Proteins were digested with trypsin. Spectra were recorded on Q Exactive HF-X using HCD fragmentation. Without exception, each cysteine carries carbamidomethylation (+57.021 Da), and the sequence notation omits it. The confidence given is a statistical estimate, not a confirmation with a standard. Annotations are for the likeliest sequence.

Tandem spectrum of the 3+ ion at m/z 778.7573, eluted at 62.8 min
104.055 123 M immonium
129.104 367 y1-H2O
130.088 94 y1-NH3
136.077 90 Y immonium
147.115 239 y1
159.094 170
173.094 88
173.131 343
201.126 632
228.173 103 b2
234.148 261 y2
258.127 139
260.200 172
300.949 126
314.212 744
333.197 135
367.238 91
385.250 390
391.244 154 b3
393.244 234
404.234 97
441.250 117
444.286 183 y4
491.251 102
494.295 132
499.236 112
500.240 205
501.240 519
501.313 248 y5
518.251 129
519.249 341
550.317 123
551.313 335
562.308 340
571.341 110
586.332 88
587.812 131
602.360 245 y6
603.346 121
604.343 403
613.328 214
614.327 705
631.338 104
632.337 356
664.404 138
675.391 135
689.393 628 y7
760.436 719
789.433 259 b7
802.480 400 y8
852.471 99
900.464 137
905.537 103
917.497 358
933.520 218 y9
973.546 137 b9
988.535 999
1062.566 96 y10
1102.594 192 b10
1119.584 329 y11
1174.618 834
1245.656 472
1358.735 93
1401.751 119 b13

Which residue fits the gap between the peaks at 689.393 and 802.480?
The gap amounts to 113.087; the matching residue is leucine or isoleucine (L/I) at residue mass 113.084.

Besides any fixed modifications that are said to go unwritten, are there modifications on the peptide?
Negative.

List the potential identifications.
VKYPDVSLAELGEMLSTGPISK (confidence 0.99)

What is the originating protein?
Probable cell division protein WhiA (whiA, A0A1D2LG25, Brochothrix thermosphacta), residues 269 to 290.

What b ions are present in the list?
b2, b3, b7, b9, b10 and b13.